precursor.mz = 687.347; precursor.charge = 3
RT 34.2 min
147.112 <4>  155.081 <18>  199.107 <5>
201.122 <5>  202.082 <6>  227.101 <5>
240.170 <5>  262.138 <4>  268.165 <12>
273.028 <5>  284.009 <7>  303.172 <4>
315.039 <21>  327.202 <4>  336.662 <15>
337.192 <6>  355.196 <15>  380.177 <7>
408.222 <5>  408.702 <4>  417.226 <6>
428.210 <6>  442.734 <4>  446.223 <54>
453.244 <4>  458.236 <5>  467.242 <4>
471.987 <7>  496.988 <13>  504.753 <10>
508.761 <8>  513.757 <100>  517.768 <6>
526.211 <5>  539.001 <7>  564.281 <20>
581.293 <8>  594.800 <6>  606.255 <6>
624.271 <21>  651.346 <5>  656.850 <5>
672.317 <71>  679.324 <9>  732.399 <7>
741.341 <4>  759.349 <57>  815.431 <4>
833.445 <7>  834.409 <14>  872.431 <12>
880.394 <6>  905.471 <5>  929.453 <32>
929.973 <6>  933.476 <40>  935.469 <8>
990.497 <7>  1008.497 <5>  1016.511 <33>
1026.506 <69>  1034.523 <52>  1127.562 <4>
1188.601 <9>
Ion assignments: {"147.112": "y1", "155.081": "internal PG", "199.107": "internal PT", "201.122": "internal VT", "202.082": "b3", "227.101": "internal PE", "262.138": "y2", "268.165": "internal PGL", "336.662": "y6++", "355.196": "internal VTPG", "380.177": "y7++", "408.702": "b9-H2O++", "428.210": "y4-H2O", "446.223": "y4", "458.236": "b10-H2O++", "467.242": "b10++", "504.753": "y10-H2O++", "508.761": "b11-H2O++", "513.757": "y10++", "517.768": "b11++", "526.211": "internal PEPSD", "564.281": "y11++", "581.293": "internal PGLSPE", "594.800": "b13++", "606.255": "b7-H2O", "624.271": "b7", "651.346": "b14++", "672.317": "y6", "741.341": "y7-H2O", "759.349": "y7", "834.409": "b9", "872.431": "y8", "929.453": "y9", "929.973": "y18++", "933.476": "b10", "1008.497": "y10-H2O", "1016.511": "b11-H2O", "1026.506": "y10", "1034.523": "b11", "1127.562": "y11", "1188.601": "b13"}
Assignment: GGSPTSHPLVTPGLSPEPSDK
ID confidence: confident, 99%
Chemical formula: C89H142N24O32; Calculated monoisotopic mass: 2059.0222 Da; Intensity explained: 83%; Protein match: Forkhead box protein I1 (FOXI1, Q12951); Neutral mass: 2059.019 Da; Order taken from the database: G1-S3, P4-H7, P8-L9, P16-E17, P18-S19

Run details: Organism: Homo sapiens. The data were collected using HCD fragmentation.